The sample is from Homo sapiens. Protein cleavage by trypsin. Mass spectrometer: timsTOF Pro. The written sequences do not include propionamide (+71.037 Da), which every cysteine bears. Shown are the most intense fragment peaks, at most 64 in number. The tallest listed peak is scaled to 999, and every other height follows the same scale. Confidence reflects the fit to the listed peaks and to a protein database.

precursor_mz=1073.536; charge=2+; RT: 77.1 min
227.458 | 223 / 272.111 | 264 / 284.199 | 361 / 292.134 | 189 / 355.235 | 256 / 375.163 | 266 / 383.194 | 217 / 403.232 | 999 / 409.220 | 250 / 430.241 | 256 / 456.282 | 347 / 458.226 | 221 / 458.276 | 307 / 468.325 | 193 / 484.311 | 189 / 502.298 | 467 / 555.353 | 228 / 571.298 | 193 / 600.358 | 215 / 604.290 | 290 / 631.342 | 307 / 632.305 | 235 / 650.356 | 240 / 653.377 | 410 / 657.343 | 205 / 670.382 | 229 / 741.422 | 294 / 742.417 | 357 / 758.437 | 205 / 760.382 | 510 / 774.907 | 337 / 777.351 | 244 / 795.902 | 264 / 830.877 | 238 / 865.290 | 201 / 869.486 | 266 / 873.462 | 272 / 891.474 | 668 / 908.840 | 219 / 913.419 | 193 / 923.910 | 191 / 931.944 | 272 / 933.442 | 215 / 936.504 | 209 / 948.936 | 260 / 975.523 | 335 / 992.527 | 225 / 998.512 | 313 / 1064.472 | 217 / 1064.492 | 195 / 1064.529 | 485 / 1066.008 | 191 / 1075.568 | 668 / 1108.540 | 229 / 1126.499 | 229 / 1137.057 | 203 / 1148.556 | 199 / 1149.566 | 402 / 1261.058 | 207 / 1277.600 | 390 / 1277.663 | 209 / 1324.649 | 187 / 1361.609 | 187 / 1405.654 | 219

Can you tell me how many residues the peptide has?
The peptide has 19 residues.

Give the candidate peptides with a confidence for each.
AVLLASDAQECTLEEVVER
Estimated confidence: 99%

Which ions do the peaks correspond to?
y3+ +VER = 403.232; y4+ +V = 502.298; y5+ +E = 631.342; y6+ +E = 760.382; y7+ +L = 873.462; y9+ +CT = 1148.556; y10+ +E = 1277.600; y11+ +Q = 1405.654; y16++ = 931.944; b3+ +AVL = 284.199; b5+ +LA = 468.325; b6+ +S = 555.353; b7+ +D = 670.382; b8+ +A = 741.422; b9+ +Q = 869.486; b10+ +E = 998.512; y14-H2O++ = 830.877; prec-H2O++ = 1064.529

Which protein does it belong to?
Inverted formin-2 (INF2, Q27J81), residues 322 to 340.

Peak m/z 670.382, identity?
m/z 670.382: b7+, the first 7 residues (AVLLASD), charge 1+.